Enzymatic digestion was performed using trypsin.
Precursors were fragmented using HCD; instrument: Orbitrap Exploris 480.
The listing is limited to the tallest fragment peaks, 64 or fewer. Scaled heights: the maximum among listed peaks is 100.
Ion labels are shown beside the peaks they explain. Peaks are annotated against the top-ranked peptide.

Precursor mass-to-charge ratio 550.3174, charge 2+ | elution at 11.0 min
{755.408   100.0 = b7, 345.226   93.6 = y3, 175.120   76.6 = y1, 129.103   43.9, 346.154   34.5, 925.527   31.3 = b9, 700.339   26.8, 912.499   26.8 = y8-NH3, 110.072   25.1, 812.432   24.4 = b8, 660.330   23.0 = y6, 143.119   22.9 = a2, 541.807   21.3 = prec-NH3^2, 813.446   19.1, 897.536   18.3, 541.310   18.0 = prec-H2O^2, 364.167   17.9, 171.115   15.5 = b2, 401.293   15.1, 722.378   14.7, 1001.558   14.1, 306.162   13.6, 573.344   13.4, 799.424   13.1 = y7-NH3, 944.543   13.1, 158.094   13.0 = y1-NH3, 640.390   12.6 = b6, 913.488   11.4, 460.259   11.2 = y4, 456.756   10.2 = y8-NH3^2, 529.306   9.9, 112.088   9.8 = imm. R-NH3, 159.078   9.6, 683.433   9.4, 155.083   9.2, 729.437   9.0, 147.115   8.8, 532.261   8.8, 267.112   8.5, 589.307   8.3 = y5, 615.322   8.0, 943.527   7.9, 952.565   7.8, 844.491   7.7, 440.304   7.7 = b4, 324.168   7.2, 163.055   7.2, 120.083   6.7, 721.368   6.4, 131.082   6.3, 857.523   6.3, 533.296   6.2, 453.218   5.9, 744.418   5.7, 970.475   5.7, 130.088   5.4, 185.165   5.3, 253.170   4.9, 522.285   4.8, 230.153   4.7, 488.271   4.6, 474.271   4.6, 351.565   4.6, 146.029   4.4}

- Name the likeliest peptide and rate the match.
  {"AVLRAEDGLR": 0.99}